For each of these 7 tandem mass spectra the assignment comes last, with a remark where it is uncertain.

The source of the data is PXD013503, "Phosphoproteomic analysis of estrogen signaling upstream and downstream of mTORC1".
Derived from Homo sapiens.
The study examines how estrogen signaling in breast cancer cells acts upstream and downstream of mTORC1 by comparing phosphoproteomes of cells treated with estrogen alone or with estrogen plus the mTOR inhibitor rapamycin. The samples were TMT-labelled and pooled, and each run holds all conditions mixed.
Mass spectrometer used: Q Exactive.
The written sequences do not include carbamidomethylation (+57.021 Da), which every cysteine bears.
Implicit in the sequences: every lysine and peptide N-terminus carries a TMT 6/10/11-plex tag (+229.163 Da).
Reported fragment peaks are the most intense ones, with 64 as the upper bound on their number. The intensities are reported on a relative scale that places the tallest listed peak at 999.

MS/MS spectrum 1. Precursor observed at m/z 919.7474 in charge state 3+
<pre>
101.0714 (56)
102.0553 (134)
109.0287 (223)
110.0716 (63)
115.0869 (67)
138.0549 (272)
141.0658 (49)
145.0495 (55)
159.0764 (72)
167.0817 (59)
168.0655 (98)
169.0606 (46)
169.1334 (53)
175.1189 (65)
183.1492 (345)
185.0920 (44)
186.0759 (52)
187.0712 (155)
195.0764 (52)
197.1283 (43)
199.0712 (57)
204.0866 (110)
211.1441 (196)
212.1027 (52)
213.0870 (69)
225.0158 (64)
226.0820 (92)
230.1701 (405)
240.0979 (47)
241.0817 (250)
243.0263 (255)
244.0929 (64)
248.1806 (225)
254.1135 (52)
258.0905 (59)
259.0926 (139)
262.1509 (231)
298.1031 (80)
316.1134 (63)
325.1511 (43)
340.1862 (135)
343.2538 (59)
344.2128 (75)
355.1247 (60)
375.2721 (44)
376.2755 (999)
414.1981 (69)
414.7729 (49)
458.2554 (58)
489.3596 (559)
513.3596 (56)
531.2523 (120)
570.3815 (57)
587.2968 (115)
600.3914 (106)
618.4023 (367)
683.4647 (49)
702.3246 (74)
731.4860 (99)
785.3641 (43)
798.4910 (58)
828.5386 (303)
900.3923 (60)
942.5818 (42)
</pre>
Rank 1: NGGEDT(ph)DNEEGEEENPLEIK at M+1 - very high
Molecular formula: C104[13C]8H177N26[15N]2O50P | Cleavages seen: 10 of 19
Assigned peaks:
<pre>
101.0714 (56) <unassigned>
102.0553 (134) <imm. E>
109.0287 (223) <unassigned>
110.0716 (63) <unassigned>
115.0869 (67) <unassigned>
138.0549 (272) <unassigned>
141.0658 (49) <unassigned>
145.0495 (55) <unassigned>
159.0764 (72) <unassigned>
167.0817 (59) <unassigned>
168.0655 (98) <unassigned>
169.0606 (46) <unassigned>
169.1334 (53) <unassigned>
175.1189 (65) <unassigned>
183.1492 (345) <unassigned>
185.0920 (44) <unassigned>
186.0759 (52) <unassigned>
187.0712 (155) <unassigned>
195.0764 (52) <unassigned>
197.1283 (43) <unassigned>
199.0712 (57) <unassigned>
204.0866 (110) <unassigned>
211.1441 (196) <unassigned>
212.1027 (52) <unassigned>
213.0870 (69) <unassigned>
225.0158 (64) <unassigned>
226.0820 (92) <GGE-H2O internal>
230.1701 (405) <whole tag>
240.0979 (47) <unassigned>
241.0817 (250) <unassigned>
243.0263 (255) <unassigned>
244.0929 (64) <GGE internal>
248.1806 (225) <unassigned>
254.1135 (52) <unassigned>
258.0905 (59) <unassigned>
259.0926 (139) <unassigned>
262.1509 (231) <unassigned>
298.1031 (80) <EEG-H2O internal>
316.1134 (63) <EEG internal>
325.1511 (43) <unassigned>
340.1862 (135) <PLE internal>
343.2538 (59) <unassigned>
344.2128 (75) <b1>
355.1247 (60) <unassigned>
375.2721 (44) <unassigned>
376.2755 (999) <y1>
414.1981 (69) <unassigned>
414.7729 (49) <y5²⁺>
458.2554 (58) <b3>
489.3596 (559) <y2>
513.3596 (56) <unassigned>
531.2523 (120) <unassigned>
570.3815 (57) <unassigned>
587.2968 (115) <b4>
600.3914 (106) <y3-H2O>
618.4023 (367) <y3>
683.4647 (49) <unassigned>
702.3246 (74) <b5>
731.4860 (99) <y4>
785.3641 (43) <b6-H3PO4>
798.4910 (58) <unassigned>
828.5386 (303) <y5>
900.3923 (60) <b7-H3PO4>
942.5818 (42) <y6>
</pre>

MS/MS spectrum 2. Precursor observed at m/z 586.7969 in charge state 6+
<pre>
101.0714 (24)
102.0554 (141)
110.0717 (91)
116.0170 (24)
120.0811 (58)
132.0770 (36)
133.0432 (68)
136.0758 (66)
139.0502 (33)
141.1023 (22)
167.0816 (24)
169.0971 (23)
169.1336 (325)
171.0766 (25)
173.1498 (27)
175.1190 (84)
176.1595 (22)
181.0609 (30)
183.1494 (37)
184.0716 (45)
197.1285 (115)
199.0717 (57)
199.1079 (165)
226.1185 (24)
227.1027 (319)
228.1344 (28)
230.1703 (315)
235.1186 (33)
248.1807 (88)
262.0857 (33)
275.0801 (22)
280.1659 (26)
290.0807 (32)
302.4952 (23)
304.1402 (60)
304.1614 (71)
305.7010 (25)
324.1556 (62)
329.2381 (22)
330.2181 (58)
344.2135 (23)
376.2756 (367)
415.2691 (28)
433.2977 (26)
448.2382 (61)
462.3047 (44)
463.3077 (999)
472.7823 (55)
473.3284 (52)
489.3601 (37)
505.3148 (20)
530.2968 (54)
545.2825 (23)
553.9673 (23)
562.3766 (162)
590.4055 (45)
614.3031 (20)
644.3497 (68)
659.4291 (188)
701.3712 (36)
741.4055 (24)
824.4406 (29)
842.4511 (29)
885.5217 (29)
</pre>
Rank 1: none found

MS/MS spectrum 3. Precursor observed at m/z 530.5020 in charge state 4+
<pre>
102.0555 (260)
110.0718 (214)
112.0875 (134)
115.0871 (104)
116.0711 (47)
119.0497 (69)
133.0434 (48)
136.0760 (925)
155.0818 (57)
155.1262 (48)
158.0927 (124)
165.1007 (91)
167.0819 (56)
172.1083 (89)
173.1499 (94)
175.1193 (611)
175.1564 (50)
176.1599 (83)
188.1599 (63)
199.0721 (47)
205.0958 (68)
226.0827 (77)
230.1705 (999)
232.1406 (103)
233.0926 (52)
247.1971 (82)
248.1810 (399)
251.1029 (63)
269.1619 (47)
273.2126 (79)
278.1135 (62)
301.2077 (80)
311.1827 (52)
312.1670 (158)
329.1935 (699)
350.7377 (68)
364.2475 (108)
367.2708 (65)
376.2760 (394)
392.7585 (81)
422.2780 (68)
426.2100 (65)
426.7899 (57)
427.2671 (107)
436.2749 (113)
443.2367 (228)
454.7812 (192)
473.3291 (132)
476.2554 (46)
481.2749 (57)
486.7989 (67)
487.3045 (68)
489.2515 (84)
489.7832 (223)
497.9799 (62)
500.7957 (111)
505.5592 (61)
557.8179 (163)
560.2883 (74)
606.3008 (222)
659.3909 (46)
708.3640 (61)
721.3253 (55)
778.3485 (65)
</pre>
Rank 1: KAS(ph)GSENEGDYNPGR - high
Molecular formula: C79[13C]8H138N23[15N]2O34P | Mass error: +0.2 ppm | Cleavages seen: 7 of 14
Assigned peaks:
<pre>
102.0555 (260) <imm. E>
110.0718 (214) <unassigned>
112.0875 (134) <imm. R-NH3>
115.0871 (104) <unassigned>
116.0711 (47) <unassigned>
119.0497 (69) <unassigned>
133.0434 (48) <unassigned>
136.0760 (925) <imm. Y>
155.0818 (57) <PG internal>
155.1262 (48) <unassigned>
158.0927 (124) <y1-NH3>
165.1007 (91) <y3²⁺>
167.0819 (56) <unassigned>
172.1083 (89) <unassigned>
173.1499 (94) <unassigned>
175.1193 (611) <y1>
175.1564 (50) <unassigned>
176.1599 (83) <unassigned>
188.1599 (63) <unassigned>
199.0721 (47) <unassigned>
205.0958 (68) <unassigned>
226.0827 (77) <unassigned>
230.1705 (999) <whole tag>
232.1406 (103) <y2>
233.0926 (52) <unassigned>
247.1971 (82) <unassigned>
248.1810 (399) <unassigned>
251.1029 (63) <unassigned>
269.1619 (47) <unassigned>
273.2126 (79) <unassigned>
278.1135 (62) <YN internal>
301.2077 (80) <unassigned>
311.1827 (52) <y3-H2O>
312.1670 (158) <y3-NH3>
329.1935 (699) <y3>
350.7377 (68) <unassigned>
364.2475 (108) <b3-H3PO4²⁺>
367.2708 (65) <unassigned>
376.2760 (394) <unassigned>
392.7585 (81) <b4-H3PO4²⁺>
422.2780 (68) <unassigned>
426.2100 (65) <y4-NH3>
426.7899 (57) <unassigned>
427.2671 (107) <unassigned>
436.2749 (113) <b5-H3PO4²⁺>
443.2367 (228) <y4>
454.7812 (192) <unassigned>
473.3291 (132) <unassigned>
476.2554 (46) <b5-H2O²⁺>
481.2749 (57) <unassigned>
486.7989 (67) <unassigned>
487.3045 (68) <unassigned>
489.2515 (84) <unassigned>
489.7832 (223) <unassigned>
497.9799 (62) <unassigned>
500.7957 (111) <b6-H3PO4²⁺>
505.5592 (61) <unassigned>
557.8179 (163) <b7-H3PO4²⁺>
560.2883 (74) <unassigned>
606.3008 (222) <y5>
659.3909 (46) <unassigned>
708.3640 (61) <b10-H3PO4²⁺>
721.3253 (55) <y6>
778.3485 (65) <y7>
</pre>

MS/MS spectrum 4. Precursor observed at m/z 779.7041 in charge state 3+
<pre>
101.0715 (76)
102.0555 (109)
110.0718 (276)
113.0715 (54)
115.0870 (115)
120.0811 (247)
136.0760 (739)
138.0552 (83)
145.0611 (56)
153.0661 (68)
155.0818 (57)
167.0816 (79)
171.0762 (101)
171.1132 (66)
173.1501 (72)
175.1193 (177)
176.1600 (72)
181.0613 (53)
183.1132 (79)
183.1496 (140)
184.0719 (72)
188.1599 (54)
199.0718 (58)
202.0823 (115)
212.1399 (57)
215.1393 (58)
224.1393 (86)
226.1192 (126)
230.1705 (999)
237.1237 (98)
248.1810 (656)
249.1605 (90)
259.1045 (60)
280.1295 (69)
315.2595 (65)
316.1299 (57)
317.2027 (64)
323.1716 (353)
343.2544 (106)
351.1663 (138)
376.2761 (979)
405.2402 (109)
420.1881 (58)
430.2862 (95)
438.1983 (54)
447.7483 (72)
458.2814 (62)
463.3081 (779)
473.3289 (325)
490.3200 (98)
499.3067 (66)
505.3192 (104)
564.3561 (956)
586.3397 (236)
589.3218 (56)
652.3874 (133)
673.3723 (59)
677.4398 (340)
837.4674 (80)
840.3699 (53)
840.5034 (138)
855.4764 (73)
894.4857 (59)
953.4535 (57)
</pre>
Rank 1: SLS(ph)SSS(ph)IGSNSTYLTSK - low / SLSS(ph)SS(ph)IGSNSTYLTSK - very low / SLSSS(ph)S(ph)IGSNSTYLTSK - very low / SLS(ph)SS(ph)SIGSNSTYLTSK - very low
Same sequence; the site is what is uncertain.
Assigned peaks for the leading candidate:
<pre>
101.0715 (76) <unassigned>
102.0555 (109) <unassigned>
110.0718 (276) <unassigned>
113.0715 (54) <unassigned>
115.0870 (115) <unassigned>
120.0811 (247) <unassigned>
136.0760 (739) <imm. Y>
138.0552 (83) <unassigned>
145.0611 (56) <GS internal>
153.0661 (68) <unassigned>
155.0818 (57) <unassigned>
167.0816 (79) <unassigned>
171.0762 (101) <unassigned>
171.1132 (66) <IG internal>
173.1501 (72) <unassigned>
175.1193 (177) <unassigned>
176.1600 (72) <unassigned>
181.0613 (53) <unassigned>
183.1132 (79) <unassigned>
183.1496 (140) <unassigned>
184.0719 (72) <SN-H2O internal>
188.1599 (54) <unassigned>
199.0718 (58) <unassigned>
202.0823 (115) <SN internal>
212.1399 (57) <unassigned>
215.1393 (58) <LT internal>
224.1393 (86) <unassigned>
226.1192 (126) <unassigned>
230.1705 (999) <whole tag>
237.1237 (98) <unassigned>
248.1810 (656) <unassigned>
249.1605 (90) <unassigned>
259.1045 (60) <GSN internal>
280.1295 (69) <unassigned>
315.2595 (65) <unassigned>
316.1299 (57) <unassigned>
317.2027 (64) <b1>
323.1716 (353) <unassigned>
343.2544 (106) <unassigned>
351.1663 (138) <unassigned>
376.2761 (979) <y1>
405.2402 (109) <unassigned>
420.1881 (58) <unassigned>
430.2862 (95) <b2>
438.1983 (54) <unassigned>
447.7483 (72) <unassigned>
458.2814 (62) <unassigned>
463.3081 (779) <y2>
473.3289 (325) <unassigned>
490.3200 (98) <unassigned>
499.3067 (66) <b3-H3PO4>
505.3192 (104) <unassigned>
564.3561 (956) <y3>
586.3397 (236) <b4-H3PO4>
589.3218 (56) <unassigned>
652.3874 (133) <unassigned>
673.3723 (59) <b5-H3PO4>
677.4398 (340) <y4>
837.4674 (80) <unassigned>
840.3699 (53) <b6-H3PO4>
840.5034 (138) <y5>
855.4764 (73) <unassigned>
894.4857 (59) <unassigned>
953.4535 (57) <b7-H3PO4>
</pre>

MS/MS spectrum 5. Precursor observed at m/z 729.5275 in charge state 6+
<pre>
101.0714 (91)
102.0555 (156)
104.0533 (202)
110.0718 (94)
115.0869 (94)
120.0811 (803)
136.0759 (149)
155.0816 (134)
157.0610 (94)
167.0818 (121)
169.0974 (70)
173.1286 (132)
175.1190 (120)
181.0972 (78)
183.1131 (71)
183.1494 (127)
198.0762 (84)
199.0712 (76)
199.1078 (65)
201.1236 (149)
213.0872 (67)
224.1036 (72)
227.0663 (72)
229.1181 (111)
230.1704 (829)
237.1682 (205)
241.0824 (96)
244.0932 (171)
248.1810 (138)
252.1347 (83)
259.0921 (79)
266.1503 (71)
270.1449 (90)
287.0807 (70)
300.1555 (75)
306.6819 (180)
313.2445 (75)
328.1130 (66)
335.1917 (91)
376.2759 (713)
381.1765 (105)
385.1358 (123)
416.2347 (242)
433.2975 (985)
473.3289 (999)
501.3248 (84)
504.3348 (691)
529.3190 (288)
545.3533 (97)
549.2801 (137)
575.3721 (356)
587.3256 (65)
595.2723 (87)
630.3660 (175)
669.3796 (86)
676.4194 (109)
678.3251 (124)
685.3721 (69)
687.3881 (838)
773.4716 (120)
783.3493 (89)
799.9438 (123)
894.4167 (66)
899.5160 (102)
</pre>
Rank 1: unidentified

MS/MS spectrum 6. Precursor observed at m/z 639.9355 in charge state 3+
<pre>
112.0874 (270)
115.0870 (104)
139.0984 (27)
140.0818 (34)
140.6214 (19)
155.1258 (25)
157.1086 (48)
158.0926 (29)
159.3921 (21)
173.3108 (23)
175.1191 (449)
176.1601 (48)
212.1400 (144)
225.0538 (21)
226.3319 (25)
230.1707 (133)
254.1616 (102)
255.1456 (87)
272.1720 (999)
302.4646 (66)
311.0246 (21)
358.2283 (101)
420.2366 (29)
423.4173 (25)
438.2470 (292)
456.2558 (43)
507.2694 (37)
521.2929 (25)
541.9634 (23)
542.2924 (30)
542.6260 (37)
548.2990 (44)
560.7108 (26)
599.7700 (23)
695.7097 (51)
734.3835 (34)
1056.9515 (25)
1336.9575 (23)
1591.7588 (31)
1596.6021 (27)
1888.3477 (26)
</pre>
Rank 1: unknown

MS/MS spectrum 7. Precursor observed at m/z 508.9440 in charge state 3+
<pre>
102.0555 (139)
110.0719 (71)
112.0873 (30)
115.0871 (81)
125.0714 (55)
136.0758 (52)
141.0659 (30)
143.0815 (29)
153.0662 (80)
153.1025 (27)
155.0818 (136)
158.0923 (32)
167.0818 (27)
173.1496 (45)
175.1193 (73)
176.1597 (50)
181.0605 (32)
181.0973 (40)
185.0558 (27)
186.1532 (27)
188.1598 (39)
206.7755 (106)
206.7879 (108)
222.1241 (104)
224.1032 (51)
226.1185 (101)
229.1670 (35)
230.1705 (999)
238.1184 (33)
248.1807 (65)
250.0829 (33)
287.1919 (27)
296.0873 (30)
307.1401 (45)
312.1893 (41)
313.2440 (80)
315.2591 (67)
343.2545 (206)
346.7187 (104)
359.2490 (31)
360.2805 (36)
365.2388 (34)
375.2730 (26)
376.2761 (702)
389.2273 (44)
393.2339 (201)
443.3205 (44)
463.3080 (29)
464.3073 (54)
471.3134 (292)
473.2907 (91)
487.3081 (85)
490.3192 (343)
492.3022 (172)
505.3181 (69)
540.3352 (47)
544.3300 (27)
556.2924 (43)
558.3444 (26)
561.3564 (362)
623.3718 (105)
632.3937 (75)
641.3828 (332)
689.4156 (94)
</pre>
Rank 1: LQST(ph)PGAANK - high / LQS(ph)TPGAANK - very low
Same sequence; the site is what is uncertain.
Molecular formula: C57[13C]8H112N15[15N]2O22P | Mass error: -0.8 ppm | Cleavages seen: 8 of 9
Assigned peaks for the leading candidate:
<pre>
102.0555 (139) <unassigned>
110.0719 (71) <unassigned>
112.0873 (30) <unassigned>
115.0871 (81) <AA-CO internal>
125.0714 (55) <unassigned>
136.0758 (52) <unassigned>
141.0659 (30) <unassigned>
143.0815 (29) <AA internal>
153.0662 (80) <unassigned>
153.1025 (27) <unassigned>
155.0818 (136) <PG internal>
158.0923 (32) <unassigned>
167.0818 (27) <unassigned>
173.1496 (45) <unassigned>
175.1193 (73) <unassigned>
176.1597 (50) <unassigned>
181.0605 (32) <unassigned>
181.0973 (40) <unassigned>
185.0558 (27) <unassigned>
186.1532 (27) <unassigned>
188.1598 (39) <unassigned>
206.7755 (106) <unassigned>
206.7879 (108) <unassigned>
222.1241 (104) <unassigned>
224.1032 (51) <unassigned>
226.1185 (101) <PGA internal>
229.1670 (35) <unassigned>
230.1705 (999) <whole tag>
238.1184 (33) <unassigned>
248.1807 (65) <unassigned>
250.0829 (33) <unassigned>
287.1919 (27) <unassigned>
296.0873 (30) <unassigned>
307.1401 (45) <unassigned>
312.1893 (41) <unassigned>
313.2440 (80) <unassigned>
315.2591 (67) <a1>
343.2545 (206) <b1>
346.7187 (104) <unassigned>
359.2490 (31) <y1-NH3>
360.2805 (36) <unassigned>
365.2388 (34) <unassigned>
375.2730 (26) <unassigned>
376.2761 (702) <y1>
389.2273 (44) <unassigned>
393.2339 (201) <unassigned>
443.3205 (44) <a2>
463.3080 (29) <unassigned>
464.3073 (54) <unassigned>
471.3134 (292) <b2>
473.2907 (91) <y2-NH3>
487.3081 (85) <unassigned>
490.3192 (343) <y2>
492.3022 (172) <unassigned>
505.3181 (69) <unassigned>
540.3352 (47) <b3-H2O>
544.3300 (27) <y3-NH3>
556.2924 (43) <unassigned>
558.3444 (26) <b3>
561.3564 (362) <y3>
623.3718 (105) <unassigned>
632.3937 (75) <y4>
641.3828 (332) <b4-H3PO4>
689.4156 (94) <y5>
</pre>